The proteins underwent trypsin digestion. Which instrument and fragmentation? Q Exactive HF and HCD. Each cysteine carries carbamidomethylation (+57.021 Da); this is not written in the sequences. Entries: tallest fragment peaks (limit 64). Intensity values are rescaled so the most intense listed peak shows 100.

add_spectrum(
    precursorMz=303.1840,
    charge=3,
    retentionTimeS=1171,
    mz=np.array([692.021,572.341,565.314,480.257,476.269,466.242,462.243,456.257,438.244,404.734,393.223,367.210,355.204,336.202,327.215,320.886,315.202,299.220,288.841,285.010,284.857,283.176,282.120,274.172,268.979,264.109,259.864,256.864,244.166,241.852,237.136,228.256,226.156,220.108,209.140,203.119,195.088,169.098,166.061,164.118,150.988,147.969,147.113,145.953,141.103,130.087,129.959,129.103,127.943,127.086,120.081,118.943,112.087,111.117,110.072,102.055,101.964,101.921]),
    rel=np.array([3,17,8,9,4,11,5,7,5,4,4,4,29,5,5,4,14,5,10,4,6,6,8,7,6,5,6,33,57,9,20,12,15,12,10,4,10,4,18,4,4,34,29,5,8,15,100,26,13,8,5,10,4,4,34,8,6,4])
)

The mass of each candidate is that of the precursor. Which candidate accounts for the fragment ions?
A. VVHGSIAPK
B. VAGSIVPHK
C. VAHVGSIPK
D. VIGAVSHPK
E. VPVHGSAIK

Candidate A. Tally of matched b and y ions: 9 for A, 2 for B, 3 for C, 3 for D and 2 for E.

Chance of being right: 99%
Fragment assignments: 244.17: y2; 110.07: immonium H; 355.20: y7(2+); 147.11: y1; 129.10: y1-18; 237.14: y7(3+); 572.34: y6; 130.09: y1-17; 226.16: y2-18; 315.20: y3; 480.26: b5; 282.12: internal-HGS; 264.11: internal-HGS-18; 336.20: b3; 462.24: b5-18; 393.22: b4; 404.73: y8(2+)